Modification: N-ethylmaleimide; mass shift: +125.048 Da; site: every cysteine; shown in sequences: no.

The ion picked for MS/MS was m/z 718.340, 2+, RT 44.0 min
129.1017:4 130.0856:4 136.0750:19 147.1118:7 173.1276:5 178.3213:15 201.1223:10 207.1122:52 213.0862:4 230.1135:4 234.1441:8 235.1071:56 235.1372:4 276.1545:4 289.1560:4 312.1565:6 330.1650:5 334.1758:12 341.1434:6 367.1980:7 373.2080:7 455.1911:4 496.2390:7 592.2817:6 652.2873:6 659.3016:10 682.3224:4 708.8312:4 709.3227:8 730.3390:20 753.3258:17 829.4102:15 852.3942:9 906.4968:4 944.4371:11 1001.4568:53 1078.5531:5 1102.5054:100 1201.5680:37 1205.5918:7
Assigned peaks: y(1)+ +K at 147.11, y(3)+ +GY at 367.20, y(4)+ +E at 496.24, y(5)+ +Y at 659.30, y(6)+ +A at 730.34, y(7)+ +V at 829.41, y(8)+ +D at 944.44, y(9)+ +G at 1001.46, y(10)+ +T at 1102.51, y(11)+ +V at 1201.57, b(2)+ +AY at 235.11, b(3)+ +V at 334.18, y(1)-H2O+ at 129.10, y(1)-NH3+ at 130.09, y(11)-H2O++ at 592.28, a(2)+ at 207.11, int VT-CO at 173.13, int VT at 201.12, imm(Y) at 136.08
First choice: AYVTGDVAYEGYK
Probability: 0.99
PTMs: none
Elemental formula: C66H94N14O22
Theoretical neutral mass: 1434.6667 Da
Backbone bonds with an ion: 10 of 12
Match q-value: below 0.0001
Precursor neutral mass: 1434.665 Da
Order taken from the database: A1-Y2, G11-Y12

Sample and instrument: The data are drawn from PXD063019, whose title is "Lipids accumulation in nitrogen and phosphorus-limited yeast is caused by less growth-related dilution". Organisms in this study: Yarrowia lipolytica and Rhodotorula toruloides. Recorded for this sample: strain: IFO0880; material: cells; method: label-free data-dependent acquisition, Orbitrap Fusion Lumos. Proteins were proteolysed with trypsin. The peptide ions were fragmented by HCD.